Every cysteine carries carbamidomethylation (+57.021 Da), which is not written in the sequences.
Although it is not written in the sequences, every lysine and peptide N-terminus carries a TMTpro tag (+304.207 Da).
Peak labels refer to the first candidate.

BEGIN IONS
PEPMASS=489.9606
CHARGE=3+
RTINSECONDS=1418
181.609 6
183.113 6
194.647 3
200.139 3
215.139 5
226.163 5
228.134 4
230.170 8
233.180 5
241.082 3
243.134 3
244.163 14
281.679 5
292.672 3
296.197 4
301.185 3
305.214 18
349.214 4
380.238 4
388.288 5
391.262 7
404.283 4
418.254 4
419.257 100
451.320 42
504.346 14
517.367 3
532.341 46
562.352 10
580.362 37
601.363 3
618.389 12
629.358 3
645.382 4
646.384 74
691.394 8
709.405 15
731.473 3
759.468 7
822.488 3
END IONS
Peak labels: int(LN-CO) (200.14); int(LE-CO) (215.14); y1++ (226.16); int(LN) (228.13); int(LE) (243.13); y2-H2O++ (281.68); whole tag (305.21); a1 (391.26); b1 (419.26); y1 (451.32); a2 (504.35); b2 (532.34); y2-H2O (562.35); y2 (580.36); a3 (618.39); b3-NH3 (629.36); b3 (646.38); y3-H2O (691.39); y3 (709.41); a4 (731.47); b4 (759.47); y4 (822.49)
Best hit: NLNLEEK
How sure: 99%
Molecular formula: C52[13C]14H112N12[15N]4O20
Error: +0.7 ppm
Bonds covered: 6 of 6
Protein match: Dynactin subunit 1 (DCTN1, Q14203)
Organism: Homo sapiens

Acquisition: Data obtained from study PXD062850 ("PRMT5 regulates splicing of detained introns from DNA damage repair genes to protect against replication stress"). Species of origin: Homo sapiens. Peptides were produced with trypsin as the protease. Peptides were fragmented with HCD and the spectra were recorded on Orbitrap Eclipse.